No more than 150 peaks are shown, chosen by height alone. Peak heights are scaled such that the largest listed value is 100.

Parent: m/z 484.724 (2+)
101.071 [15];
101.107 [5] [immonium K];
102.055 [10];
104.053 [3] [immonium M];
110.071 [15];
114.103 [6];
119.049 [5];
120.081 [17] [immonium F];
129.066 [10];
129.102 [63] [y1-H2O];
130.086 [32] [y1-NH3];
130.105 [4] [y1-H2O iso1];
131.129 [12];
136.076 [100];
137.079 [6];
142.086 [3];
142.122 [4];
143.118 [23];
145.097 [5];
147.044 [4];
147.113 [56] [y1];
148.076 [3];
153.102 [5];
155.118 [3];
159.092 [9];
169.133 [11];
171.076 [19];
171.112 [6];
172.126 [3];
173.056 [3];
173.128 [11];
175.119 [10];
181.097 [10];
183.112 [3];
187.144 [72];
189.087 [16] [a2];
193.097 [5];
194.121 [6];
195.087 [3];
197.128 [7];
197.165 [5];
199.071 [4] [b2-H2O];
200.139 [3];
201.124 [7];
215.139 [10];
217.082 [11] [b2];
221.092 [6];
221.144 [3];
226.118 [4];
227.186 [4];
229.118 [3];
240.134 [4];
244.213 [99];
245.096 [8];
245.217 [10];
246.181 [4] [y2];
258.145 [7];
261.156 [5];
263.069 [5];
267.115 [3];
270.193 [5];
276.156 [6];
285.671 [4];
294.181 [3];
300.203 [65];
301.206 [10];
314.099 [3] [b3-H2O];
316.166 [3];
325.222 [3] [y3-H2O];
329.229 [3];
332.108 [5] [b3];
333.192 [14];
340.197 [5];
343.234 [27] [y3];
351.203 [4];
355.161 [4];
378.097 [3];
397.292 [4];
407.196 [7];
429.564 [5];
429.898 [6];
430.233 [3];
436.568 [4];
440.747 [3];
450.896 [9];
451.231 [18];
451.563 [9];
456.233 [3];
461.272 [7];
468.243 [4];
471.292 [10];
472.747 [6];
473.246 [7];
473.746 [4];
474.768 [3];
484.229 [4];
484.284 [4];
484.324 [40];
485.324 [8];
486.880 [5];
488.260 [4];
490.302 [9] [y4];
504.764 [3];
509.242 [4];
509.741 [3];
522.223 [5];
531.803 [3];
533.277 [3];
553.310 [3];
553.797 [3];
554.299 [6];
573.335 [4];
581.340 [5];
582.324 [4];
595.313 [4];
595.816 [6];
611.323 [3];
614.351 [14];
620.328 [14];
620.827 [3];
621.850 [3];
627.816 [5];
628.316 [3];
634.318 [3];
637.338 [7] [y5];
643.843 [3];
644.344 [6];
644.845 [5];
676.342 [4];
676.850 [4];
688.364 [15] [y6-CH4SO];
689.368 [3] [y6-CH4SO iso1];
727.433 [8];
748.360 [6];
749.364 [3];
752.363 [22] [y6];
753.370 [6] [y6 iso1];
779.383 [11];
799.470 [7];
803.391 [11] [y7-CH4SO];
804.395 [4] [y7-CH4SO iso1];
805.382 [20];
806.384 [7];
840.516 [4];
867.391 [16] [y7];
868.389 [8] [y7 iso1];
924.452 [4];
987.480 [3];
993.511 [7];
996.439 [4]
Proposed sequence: TDDM[Oxidation]FPVK
Confidence: firm, 99%
Modifications: oxidation on M4 | Monoisotopic mass: 967.4321 Da | Share of listed intensity explained: 24% | Backbone bonds with an ion: 7 of 7 | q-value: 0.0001 | Protein's organism: Entamoeba histolytica | Residues whose order the peaks leave open: none

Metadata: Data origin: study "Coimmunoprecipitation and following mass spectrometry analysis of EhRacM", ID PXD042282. Organism of origin: Entamoeba histolytica HM-1:IMSS. Sample conditions: strain: HM-1:IMSS; material: trophozoites; genotype: empty vector (pEhEx-HA mock); treatment: DSP crosslinking; medium: BIS medium; extract: anti-HA co-immunoprecipitation eluate. The digesting enzyme was trypsin. Instrument: Orbitrap Fusion Lumos.